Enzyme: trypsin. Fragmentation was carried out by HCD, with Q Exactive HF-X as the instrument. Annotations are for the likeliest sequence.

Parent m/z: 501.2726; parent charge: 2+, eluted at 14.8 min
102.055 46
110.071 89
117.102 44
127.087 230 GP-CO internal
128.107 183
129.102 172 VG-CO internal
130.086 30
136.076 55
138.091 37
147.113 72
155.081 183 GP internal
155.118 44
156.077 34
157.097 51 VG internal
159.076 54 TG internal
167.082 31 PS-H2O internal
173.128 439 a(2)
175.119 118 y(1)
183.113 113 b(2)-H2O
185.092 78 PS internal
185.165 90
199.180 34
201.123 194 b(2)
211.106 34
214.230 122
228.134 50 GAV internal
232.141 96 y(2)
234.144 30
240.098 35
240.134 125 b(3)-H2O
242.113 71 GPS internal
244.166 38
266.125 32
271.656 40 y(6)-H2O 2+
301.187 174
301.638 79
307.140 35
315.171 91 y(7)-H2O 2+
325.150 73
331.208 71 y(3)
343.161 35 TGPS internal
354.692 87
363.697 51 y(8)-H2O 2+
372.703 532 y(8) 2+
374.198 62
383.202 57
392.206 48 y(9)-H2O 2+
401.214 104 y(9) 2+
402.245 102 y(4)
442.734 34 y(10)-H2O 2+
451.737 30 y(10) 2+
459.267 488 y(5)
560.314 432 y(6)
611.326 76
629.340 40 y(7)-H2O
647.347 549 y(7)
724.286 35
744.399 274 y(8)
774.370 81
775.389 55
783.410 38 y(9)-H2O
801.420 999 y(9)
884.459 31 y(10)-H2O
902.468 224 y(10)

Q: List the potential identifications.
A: VTGPSTGAVGR (firm, 99%)

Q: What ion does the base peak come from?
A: The annotation at m/z 801.420 is y(9), which stands for the last 9 residues (GPSTGAVGR), charge 1+.

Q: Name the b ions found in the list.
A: b2.

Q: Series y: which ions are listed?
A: y1, y2, y3, y4, y5, y6, y7, y8, y9 and y10.

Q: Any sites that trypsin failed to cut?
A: Zero missed sites.